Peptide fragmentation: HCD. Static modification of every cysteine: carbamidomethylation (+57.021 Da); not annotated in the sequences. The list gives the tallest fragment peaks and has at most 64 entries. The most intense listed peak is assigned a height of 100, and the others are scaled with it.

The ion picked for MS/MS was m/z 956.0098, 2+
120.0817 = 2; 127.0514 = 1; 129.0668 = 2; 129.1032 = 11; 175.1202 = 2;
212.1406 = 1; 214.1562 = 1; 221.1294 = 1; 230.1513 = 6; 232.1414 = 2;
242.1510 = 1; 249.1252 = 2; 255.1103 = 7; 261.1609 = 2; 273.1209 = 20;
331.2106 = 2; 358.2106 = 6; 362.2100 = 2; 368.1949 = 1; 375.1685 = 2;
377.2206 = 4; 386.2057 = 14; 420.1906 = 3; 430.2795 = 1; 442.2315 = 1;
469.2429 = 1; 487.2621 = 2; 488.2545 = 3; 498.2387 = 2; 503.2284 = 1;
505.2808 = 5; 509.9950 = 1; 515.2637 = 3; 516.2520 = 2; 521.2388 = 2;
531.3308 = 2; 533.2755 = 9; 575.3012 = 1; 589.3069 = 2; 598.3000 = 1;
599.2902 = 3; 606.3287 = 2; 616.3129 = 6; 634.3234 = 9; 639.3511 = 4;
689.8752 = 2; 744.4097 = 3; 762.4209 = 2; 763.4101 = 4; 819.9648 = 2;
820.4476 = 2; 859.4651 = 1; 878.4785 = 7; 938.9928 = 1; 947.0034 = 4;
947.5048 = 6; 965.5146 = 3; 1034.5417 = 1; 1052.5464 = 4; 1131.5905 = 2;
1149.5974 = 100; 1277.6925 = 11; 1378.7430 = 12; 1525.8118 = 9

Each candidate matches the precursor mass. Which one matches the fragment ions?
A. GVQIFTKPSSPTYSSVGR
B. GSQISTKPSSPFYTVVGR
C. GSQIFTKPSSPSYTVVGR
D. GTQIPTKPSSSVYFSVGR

C = GSQIFTKPSSPSYTVVGR. Matched b and y ions per candidate: 4 for A, 9 for B, 22 for C and 3 for D.

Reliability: 99%
Peak assignments:
| m/z | ion |
|---|---|
| 175.12 | y1 |
| 232.14 | y2 |
| 331.21 | y3 |
| 430.28 | y4 |
| 531.33 | y5 |
| 878.48 | y8 |
| 965.51 | y9 |
| 1052.55 | y10 |
| 1149.60 | y11 |
| 575.30 | y11^2+ |
| 1277.69 | y12 |
| 639.35 | y12^2+ |
| 1378.74 | y13 |
| 689.88 | y13^2+ |
| 1525.81 | y14 |
| 763.41 | y14^2+ |
| 273.12 | b3 |
| 386.21 | b4 |
| 533.28 | b5 |
| 634.32 | b6 |
| 762.42 | b7 |
| 859.47 | b8 |
| 1034.54 | y10-H2O |
| 1131.59 | y11-H2O |
| 127.05 | b2-H2O |
| 255.11 | b3-H2O |
| 368.19 | b4-H2O |
| 515.26 | b5-H2O |
| 516.25 | b5-NH3 |
| 616.31 | b6-H2O |
| 744.41 | b7-H2O |
| 358.21 | a4 |
| 505.28 | a5 |
| 606.33 | a6 |
| 947.00 | parent-H2O^2+ |
| 212.14 | internal-TK-H2O |
| 214.16 | internal-QI-CO |
| 221.13 | internal-FT-CO |
| 230.15 | internal-TK |
| 242.15 | internal-QI |
| 249.13 | internal-FT |
| 261.16 | internal-IF |
| 362.21 | internal-IFT |
| 377.22 | internal-FTK |
| 120.08 | immonium F |
| 947.50 | parent-H2O^2+ isotope |